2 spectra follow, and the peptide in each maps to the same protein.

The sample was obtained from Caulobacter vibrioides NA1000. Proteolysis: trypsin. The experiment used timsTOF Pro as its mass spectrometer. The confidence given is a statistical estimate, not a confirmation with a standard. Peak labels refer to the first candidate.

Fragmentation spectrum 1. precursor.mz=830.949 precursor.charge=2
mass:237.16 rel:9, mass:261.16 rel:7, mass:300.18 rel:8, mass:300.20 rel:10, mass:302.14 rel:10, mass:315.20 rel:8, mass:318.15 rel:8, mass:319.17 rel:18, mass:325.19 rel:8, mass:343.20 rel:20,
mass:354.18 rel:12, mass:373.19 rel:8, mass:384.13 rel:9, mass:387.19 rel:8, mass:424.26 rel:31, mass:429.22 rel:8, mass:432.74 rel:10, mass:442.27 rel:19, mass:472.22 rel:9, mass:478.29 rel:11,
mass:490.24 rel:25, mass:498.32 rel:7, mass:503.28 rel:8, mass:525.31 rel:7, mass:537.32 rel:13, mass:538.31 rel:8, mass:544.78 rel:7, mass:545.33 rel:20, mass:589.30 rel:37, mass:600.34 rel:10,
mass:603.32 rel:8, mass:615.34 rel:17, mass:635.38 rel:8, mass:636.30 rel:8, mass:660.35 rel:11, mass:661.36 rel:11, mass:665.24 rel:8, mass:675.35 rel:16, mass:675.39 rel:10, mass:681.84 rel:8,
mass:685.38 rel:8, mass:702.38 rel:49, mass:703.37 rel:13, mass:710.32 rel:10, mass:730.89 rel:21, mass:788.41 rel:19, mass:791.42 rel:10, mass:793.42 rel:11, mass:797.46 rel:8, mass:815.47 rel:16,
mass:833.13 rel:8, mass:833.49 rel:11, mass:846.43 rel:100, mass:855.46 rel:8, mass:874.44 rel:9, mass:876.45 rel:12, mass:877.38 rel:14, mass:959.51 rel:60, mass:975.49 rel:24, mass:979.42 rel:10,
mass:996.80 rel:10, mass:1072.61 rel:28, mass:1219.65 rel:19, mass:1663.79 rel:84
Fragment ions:
mz,ion
319.17,y3
545.33,y5
846.43,y8
959.51,y9
1072.61,y10
1219.65,y11
730.89,y14^2
343.20,b4
442.27,b5
589.30,b6
702.38,b7
815.47,b8
302.14,y3-17
325.19,b4-18
424.26,b5-18
525.31,b6-64
797.46,b8-18
315.20,a4
318.15,internal AVM[+15.9949]
Leading candidate: VTAAVM[+15.9949]IIGDEILSGR
Est. probability: 99%

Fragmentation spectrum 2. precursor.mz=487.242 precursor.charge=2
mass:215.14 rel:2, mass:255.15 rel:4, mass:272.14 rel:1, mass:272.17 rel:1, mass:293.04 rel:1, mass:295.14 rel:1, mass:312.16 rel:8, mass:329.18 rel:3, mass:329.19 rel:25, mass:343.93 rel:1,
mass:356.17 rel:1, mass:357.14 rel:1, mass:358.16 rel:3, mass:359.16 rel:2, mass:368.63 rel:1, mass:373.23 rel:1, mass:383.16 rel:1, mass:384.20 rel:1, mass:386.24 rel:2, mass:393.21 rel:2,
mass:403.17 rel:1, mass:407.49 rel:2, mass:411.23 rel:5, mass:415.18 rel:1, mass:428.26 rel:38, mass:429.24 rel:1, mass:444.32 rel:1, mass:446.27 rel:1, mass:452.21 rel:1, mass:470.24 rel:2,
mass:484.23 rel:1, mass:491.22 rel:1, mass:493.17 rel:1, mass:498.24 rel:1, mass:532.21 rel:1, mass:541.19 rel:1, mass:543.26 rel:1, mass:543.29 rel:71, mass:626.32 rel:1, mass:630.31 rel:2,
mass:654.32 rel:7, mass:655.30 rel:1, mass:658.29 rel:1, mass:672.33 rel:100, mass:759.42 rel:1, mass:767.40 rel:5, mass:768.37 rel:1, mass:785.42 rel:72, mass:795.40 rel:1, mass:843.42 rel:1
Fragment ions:
mz,ion
272.17,y2
329.19,y3
428.26,y4
543.29,y5
672.33,y6
785.42,y7
393.21,y7^2
255.15,y2-17
312.16,y3-17
411.23,y4-17
654.32,y6-18
655.30,y6-17
767.40,y7-18
384.20,y7-18^2
358.16,internal LED
Leading candidate: GMLEDVGPR
Est. probability: 99%

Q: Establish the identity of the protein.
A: Competence/damage-inducible protein CinA (CCNA_02756, A0A0H3CBF9).

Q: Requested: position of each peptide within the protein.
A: VTAAVMIIGDEILSGR (5-20), GMLEDVGPR (154-162).

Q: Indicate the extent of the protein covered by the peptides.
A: 10% (25 of 252 residues).